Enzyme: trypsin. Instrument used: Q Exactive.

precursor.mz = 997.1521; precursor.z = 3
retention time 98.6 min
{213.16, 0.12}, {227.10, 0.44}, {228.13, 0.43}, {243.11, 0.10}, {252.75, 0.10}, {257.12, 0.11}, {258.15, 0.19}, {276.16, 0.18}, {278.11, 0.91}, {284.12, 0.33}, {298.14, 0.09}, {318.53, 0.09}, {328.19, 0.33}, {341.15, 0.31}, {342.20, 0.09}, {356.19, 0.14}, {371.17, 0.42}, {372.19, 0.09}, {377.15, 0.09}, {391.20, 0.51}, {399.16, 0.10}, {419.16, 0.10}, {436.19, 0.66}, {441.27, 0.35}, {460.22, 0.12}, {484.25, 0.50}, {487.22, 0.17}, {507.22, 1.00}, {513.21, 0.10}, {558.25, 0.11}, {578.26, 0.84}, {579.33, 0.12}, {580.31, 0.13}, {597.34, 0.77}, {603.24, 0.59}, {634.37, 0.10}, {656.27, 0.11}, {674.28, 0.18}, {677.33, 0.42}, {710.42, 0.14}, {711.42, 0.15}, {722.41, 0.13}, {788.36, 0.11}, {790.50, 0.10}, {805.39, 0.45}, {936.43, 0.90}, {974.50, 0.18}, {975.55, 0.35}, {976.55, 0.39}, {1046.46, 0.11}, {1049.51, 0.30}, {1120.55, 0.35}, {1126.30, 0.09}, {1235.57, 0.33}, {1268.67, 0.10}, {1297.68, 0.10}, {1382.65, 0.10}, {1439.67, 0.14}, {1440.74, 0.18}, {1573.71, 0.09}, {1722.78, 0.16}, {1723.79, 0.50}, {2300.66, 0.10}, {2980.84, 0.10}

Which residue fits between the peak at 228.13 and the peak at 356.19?
The gap equals 128.06 and corresponds to glutamine (Q), which has a residue mass of 128.06.

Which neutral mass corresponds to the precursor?
The expression (m/z − 1.00728) × 3 evaluates to 2988.434 Da.

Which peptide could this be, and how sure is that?
INQQIISGNLDAPEGGFDALMQVAAC[Carbamidomethyl]EK [secure]

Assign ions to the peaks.
m/z 507.22: y4
m/z 936.43: y8
m/z 578.26: y5
m/z 597.34: b5
m/z 436.19: y3
m/z 603.24: int(PEGGFD)
m/z 484.25: b4
m/z 805.39: y7
m/z 227.10: int(PE)
m/z 228.13: b2
m/z 371.17: int(NQQ)
m/z 677.33: y6
m/z 1120.55: y10
m/z 1235.57: y11
m/z 284.12: int(DAP)
m/z 341.15: int(PEGG)
m/z 1049.51: y9
m/z 258.15: y2-18
m/z 276.16: y2
m/z 1722.78: y16
m/z 710.42: b6
m/z 356.19: b3
m/z 1439.67: y13
m/z 580.31: b5-17
m/z 579.33: b5-18
m/z 257.12: int(QQ)
m/z 788.36: y7-17
m/z 419.16: y3-17
m/z 243.11: int(NQ)
m/z 1382.65: y12
m/z 377.15: int(GGFD)
m/z 372.19: int(ISGN)
m/z 298.14: int(APE)